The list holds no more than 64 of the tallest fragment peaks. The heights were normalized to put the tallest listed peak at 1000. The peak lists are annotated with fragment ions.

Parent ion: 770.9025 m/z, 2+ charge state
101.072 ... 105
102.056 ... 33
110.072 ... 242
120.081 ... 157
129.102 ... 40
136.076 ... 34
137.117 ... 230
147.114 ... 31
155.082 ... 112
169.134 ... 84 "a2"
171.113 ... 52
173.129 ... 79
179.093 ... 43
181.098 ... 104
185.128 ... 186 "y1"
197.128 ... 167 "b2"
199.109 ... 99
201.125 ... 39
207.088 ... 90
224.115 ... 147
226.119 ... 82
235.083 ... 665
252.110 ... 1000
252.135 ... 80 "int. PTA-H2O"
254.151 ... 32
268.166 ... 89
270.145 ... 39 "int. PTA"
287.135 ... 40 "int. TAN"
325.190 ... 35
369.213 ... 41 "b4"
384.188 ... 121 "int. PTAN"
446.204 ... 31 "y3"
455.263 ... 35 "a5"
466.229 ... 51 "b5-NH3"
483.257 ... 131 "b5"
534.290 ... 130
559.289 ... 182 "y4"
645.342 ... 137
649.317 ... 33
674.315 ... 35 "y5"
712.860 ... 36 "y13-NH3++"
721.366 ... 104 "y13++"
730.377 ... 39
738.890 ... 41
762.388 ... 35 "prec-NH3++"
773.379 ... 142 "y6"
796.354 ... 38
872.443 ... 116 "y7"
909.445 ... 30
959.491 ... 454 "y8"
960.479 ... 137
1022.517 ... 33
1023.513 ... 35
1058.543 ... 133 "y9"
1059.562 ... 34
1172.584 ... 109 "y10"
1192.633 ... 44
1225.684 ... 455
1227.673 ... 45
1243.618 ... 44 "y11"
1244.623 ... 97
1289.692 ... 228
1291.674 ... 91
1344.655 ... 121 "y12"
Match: VPTANVSVVDLTC[+57.0215]R[+10.0083] [fairly confident, 90%]
Matched intensity: 33%; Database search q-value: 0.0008; Protein match: Glyceraldehyde-3-phosphate dehydrogenase (GAPDH, P04406); Residues: 235-248; Precursor neutral mass: 1539.790 Da; Order not shown by the fragments: T12-C13

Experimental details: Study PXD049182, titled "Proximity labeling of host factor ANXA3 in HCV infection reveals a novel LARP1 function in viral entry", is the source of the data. The protein sample was treated with trypsin for digestion. Spectra were acquired by HCD fragmentation; the instrument was Q Exactive.